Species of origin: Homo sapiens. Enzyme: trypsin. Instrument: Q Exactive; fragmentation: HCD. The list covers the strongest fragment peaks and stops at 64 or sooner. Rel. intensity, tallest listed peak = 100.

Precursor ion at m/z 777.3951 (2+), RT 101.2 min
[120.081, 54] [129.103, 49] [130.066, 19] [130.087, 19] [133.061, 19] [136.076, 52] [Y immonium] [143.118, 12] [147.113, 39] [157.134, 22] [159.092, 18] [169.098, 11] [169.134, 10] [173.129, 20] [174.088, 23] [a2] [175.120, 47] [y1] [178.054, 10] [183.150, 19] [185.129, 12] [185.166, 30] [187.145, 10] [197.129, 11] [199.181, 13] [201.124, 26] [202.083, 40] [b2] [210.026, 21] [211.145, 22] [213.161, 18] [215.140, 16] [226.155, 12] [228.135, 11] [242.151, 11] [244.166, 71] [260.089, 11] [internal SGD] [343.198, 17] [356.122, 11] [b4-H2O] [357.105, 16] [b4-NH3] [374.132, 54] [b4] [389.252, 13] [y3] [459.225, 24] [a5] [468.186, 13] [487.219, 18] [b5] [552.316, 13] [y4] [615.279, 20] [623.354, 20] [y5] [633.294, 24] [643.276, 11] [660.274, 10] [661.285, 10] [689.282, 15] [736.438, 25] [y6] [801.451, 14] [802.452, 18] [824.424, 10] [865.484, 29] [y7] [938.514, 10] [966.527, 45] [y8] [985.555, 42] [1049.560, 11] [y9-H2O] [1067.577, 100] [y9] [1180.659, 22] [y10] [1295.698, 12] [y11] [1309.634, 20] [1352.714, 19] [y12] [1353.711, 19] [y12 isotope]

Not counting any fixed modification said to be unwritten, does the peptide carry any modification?
Nope.

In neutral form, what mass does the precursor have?
With 1.00728 as the proton mass, (m/z − 1.00728) × 2 = 1552.776 Da.

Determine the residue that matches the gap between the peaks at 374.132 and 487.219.
A gap of 113.087 fits leucine or isoleucine (L/I), residue mass 113.084.

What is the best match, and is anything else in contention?
NSGDITTELAYLTR 99%

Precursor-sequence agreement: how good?
Calculated m/z 777.3939 implies an error of +1.5 ppm.

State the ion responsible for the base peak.
m/z 1067.577 is labelled y9, which refers to the last 9 residues (TTELAYLTR), charge 1+.

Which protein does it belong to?
Leukocyte receptor cluster member 8 (LENG8, Q96PV6), residues 675 to 688.

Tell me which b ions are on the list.
b2, b4 and b5.